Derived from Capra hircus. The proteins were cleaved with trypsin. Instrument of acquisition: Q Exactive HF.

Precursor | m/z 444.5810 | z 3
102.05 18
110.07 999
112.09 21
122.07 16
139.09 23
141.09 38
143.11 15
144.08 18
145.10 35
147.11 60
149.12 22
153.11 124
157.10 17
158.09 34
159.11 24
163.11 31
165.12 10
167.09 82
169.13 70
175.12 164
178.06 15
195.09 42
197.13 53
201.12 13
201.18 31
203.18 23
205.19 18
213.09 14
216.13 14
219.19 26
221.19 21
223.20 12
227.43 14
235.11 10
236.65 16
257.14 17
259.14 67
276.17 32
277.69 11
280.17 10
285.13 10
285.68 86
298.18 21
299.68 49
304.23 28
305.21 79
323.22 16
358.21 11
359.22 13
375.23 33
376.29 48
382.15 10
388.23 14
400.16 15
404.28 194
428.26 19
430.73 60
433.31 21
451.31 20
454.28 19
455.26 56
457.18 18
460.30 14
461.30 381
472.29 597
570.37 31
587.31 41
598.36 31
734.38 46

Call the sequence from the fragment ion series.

The precursor has m/z 444.5810 and charge 3+, which gives a neutral mass of 1330.721 Da.

For the y series, read from the C-terminus and start from water plus a proton (19.018):
y1 175.12: +156.10 = R
y2 276.17: +101.05 = T
y3 375.23: +99.06 = V
y4 472.29: +97.06 = P
y5 587.31: +115.02 = D
y6 734.38: +147.07 = F
Spacing between the final y ion and MH+: 597.35 = possibly H + R, after taking off the terminal +304.21 (order not shown)

b ladder, read from the N-terminal end, beginning with a proton (1.007):
b1 404.28: +403.27 = V with the terminal +304.21
b2 461.30: +57.02 = G
b3 598.36: +137.06 = H

Matched peptide: [+304.2054]-VGHFDPVTR. Calculated mass: 1330.730 Da.

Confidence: very strong, 99%
Peak assignments: 110.07 H immonium; 112.09 R-NH3 immonium; 158.09 y1-NH3+; 167.09 internal-GH-CO; 169.13 internal-PV-CO; 175.12 y1+; 195.09 internal-GH; 197.13 internal-PV; 201.12 internal-VT; 213.09 internal-DP; 236.65 y4++; 257.14 internal-HF-CO; 259.14 y2-NH3+; 276.17 y2+; 280.17 internal-PVT-H2O; 285.13 internal-HF; 298.18 internal-PVT; 299.68 b3++; 358.21 y3-NH3+; 375.23 y3+; 376.29 a1+; 400.16 internal-HFD; 404.28 b1+; 430.73 b5++; 433.31 a2+; 454.28 y4-H2O+; 455.26 y4-NH3+; 457.18 internal-GHFD; 461.30 b2+; 472.29 y4+; 570.37 a3+; 587.31 y5+; 598.36 b3+; 734.38 y6+